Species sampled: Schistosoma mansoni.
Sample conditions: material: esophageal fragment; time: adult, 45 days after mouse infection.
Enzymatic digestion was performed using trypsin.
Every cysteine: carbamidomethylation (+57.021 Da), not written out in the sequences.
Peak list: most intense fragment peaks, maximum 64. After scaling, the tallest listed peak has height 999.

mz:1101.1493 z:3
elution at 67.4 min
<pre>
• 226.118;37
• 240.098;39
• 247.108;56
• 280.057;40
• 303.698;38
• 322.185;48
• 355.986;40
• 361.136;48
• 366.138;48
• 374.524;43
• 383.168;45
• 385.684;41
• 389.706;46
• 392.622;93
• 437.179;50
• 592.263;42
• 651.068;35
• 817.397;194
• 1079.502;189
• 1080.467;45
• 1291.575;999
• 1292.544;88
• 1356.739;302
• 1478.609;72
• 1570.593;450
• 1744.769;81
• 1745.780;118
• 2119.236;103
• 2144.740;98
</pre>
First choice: QYDSVGHSYYTQQPGGNGAPDFDFNSFFR
Confidence: uncertain, 60%
Close rivals: other (uncertain, 40%)
Measured neutral mass: 3300.426 Da
Annotation:
322.185 → y2 +FR
817.397 → y6
1079.502 → y8 +FD
1291.575 → y10 +PD
1744.769 → y16
226.118 → internal QP
383.168 → internal PGGNG
1745.780 → y16 M+1